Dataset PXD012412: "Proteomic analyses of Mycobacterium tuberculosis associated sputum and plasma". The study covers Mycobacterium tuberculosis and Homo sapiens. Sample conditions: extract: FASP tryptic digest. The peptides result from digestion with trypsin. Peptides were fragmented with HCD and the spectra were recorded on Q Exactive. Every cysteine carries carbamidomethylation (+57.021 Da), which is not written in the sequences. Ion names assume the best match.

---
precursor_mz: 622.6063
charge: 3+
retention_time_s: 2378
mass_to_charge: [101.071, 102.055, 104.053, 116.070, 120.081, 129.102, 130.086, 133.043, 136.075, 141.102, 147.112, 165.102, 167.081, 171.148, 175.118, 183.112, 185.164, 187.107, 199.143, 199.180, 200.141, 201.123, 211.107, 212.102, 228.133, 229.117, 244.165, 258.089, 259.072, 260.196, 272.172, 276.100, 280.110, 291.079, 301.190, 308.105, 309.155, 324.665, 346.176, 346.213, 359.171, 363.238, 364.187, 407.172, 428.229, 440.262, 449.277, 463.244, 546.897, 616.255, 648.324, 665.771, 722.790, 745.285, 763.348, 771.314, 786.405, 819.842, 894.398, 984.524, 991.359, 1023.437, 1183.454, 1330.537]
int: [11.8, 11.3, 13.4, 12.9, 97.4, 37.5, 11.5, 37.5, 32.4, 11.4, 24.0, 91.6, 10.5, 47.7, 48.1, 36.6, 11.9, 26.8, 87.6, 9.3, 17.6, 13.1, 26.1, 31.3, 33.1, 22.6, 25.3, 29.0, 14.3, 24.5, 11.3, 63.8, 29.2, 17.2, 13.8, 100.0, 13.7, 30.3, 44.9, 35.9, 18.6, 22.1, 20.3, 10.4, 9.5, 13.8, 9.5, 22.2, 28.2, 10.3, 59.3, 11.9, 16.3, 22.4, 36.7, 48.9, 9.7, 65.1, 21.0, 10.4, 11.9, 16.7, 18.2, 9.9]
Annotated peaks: y1 +R (175.118), y3 +CK (463.244), y5 +GQ (648.324), y5^2 (324.665), y6 +D (763.348), y7 +M (894.398), y8 +E (1023.437), y9 +C (1183.454), y10 +F (1330.537), y10^2 (665.771), y11^2 +N (722.790), y12^2 +P (771.314), y13^2 +P (819.842), y13^3 (546.897), b2 +LN (228.133), b2-NH3 (211.107), a2 (200.141), int NPP (309.155), int PNF (359.171), int PPNFC (616.255), imm. Q (101.071), imm. E (102.055), imm. M (104.053), imm. F (120.081), imm. C(cam) (133.043)
Top hit: LNPPNFCEMDGQCKR 0.99
Molecular formula: C76H120N24O25S3
Monoisotopic mass: 1864.8019 Da
Bond coverage: 11 of 14
Protein: Antileukoproteinase (SLPI, P03973)
Protein positions: 99-113
Protein's organism: Homo sapiens
Observed mass: 1864.797 Da
Specificity: one end was not made by the enzyme